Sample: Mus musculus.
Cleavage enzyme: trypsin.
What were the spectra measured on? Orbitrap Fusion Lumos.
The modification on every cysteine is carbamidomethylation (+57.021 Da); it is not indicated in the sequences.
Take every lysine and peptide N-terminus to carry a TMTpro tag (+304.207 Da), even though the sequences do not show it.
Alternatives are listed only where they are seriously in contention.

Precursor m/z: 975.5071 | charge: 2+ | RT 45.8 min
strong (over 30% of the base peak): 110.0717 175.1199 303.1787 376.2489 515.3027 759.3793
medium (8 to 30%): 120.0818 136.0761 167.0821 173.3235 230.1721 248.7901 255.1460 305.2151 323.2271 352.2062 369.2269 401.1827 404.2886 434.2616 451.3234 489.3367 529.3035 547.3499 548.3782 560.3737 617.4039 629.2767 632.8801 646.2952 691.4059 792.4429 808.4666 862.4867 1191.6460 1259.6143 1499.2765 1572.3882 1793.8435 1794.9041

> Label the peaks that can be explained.
175.1199 -> y1; 303.1787 -> y2; 646.2952 -> y5; 759.3793 -> y6; 1259.6143 -> y11; 376.2489 -> b1; 489.3367 -> b2; 560.3737 -> b3; 691.4059 -> b4; 1191.6460 -> b9; 401.1827 -> y3-NH3; 629.2767 -> y5-NH3; 305.2151 -> whole tag

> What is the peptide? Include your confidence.
AIAMSLGQDIPMDQR
Assignment confidence: very likely
Not ruled out: nothing close

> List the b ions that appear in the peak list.
b1, b2, b3, b4 and b9.

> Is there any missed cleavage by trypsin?
No missed sites.